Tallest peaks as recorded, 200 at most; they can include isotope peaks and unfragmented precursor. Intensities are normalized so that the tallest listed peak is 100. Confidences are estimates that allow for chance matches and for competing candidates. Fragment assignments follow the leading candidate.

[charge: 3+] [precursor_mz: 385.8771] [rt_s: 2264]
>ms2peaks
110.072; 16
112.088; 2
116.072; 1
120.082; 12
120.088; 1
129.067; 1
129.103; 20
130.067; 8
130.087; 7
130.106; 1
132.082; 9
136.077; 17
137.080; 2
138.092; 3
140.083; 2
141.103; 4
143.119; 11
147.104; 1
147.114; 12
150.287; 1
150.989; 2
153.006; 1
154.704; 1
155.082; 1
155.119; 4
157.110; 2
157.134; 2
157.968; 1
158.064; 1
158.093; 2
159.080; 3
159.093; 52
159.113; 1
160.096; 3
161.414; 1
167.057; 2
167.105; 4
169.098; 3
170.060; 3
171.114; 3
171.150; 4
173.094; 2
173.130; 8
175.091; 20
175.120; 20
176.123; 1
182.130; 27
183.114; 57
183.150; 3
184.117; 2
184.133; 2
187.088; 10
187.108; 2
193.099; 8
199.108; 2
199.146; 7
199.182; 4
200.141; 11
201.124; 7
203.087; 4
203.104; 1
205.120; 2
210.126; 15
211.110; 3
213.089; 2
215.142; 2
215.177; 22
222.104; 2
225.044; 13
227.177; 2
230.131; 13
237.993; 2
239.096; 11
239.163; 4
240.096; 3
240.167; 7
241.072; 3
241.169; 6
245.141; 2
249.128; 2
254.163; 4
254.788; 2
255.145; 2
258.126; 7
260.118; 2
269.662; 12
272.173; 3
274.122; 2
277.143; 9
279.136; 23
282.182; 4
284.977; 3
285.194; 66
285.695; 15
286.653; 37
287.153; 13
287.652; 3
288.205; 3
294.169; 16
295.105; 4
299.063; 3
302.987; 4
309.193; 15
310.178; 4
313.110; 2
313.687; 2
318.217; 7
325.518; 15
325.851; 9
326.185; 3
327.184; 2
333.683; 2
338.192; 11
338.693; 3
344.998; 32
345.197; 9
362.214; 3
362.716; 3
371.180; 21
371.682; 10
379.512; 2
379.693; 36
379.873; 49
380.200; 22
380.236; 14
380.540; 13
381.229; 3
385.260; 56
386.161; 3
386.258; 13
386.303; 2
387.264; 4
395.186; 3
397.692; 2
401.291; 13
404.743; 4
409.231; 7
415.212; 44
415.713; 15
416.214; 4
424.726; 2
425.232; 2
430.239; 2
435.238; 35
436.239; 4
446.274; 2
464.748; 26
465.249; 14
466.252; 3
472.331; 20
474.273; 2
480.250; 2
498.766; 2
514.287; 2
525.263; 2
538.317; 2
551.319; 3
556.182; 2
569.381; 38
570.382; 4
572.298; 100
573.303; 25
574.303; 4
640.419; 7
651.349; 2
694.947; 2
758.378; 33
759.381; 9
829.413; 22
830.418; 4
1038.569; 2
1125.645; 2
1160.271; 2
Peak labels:
279.136 y2 +PY
435.238 y3 +R
572.298 y4 +H
286.653 y4^2
758.378 y5 +W
379.693 y5^2
829.413 y6 +A
415.212 y6^2
277.143 y6^3
464.748 y7^2 +V
371.180 y5-17^2
210.126 b2-18
211.110 b2-17
309.193 b3-18
310.178 b3-17
380.236 b4-18
430.239 b7-18^2
200.141 a2
379.873 parent-18^3
380.200 parent-17^3
143.119 internal-VA-28
171.114 internal-VA
171.150 internal-VV-28
199.146 internal-VV
230.131 internal-AW-28
254.163 internal-RP
258.126 internal-AW
294.169 internal-HR
395.186 internal-AWH
480.250 internal-WHR
110.072 Imm-H
112.088 Imm-R-17
136.077 Imm-Y
159.093 Imm-W
137.080 Imm-Y 13C
160.096 Imm-W 13C
287.153 y4^2 13C
287.652 y4^2 13C2
371.682 y5-17^2 13C
415.713 y6^2 13C
416.214 y6^2 13C2
436.239 y3 13C
465.249 y7^2 13C
573.303 y4 13C
574.303 y4 13C2
759.381 y5 13C
830.418 y6 13C
First choice: QVVAWHRPY
Probability correct: 0.99
PTMs: none
Molecular formula: C55H78N16O12
Theoretical neutral mass: 1154.5985 Da
Precursor error: +9.5 ppm
Matched intensity: 48%
Backbone bonds with an ion: 6 of 8
Protein: Probable E3 ubiquitin-protein ligase HERC1 (HERC1, Q15751)
Protein's organism: Homo sapiens

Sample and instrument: The sample was taken from Homo sapiens. Fragmentation | HCD.